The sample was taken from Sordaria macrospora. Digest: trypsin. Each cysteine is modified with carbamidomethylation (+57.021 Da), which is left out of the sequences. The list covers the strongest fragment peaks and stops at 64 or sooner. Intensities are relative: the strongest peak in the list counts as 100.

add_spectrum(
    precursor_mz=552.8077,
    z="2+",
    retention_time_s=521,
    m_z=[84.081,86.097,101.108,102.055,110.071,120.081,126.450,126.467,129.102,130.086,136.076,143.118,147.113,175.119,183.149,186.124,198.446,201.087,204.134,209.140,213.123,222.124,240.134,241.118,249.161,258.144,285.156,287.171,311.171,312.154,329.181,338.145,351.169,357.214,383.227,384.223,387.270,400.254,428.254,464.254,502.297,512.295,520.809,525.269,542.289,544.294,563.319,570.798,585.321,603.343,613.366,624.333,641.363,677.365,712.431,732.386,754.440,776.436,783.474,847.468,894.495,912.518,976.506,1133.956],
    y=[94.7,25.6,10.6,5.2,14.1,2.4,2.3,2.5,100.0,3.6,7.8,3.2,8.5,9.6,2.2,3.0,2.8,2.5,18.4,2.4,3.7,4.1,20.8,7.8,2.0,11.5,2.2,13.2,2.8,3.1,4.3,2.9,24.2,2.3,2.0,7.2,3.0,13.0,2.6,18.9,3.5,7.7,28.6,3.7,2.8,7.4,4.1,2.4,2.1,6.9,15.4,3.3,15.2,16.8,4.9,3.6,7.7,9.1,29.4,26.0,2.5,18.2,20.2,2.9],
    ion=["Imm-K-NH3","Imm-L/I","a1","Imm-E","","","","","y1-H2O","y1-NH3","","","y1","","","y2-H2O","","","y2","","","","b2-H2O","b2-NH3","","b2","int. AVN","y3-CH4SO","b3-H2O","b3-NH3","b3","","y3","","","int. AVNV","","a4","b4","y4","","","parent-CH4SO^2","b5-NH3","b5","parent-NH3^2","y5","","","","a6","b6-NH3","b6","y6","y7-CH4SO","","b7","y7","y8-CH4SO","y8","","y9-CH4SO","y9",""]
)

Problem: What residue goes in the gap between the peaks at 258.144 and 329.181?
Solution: Spacing 71.037 -> alanine (A), residue mass 71.037.

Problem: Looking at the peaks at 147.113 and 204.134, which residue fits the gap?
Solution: A difference of 57.021 is observed; it matches glycine (G), residue mass 57.021.

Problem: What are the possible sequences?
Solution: KEAVNVIM[+15.9949]GK
Conf.: 99%
Further peaks fit a co-eluting peptide: AEHVKGTSDETDIVR (3+, m/z 552.94): 175.119 -> y1, 201.087 -> b2, 338.145 -> b3, 387.270 -> y3, 502.297 -> y4, 603.343 -> y5, 732.386 -> y6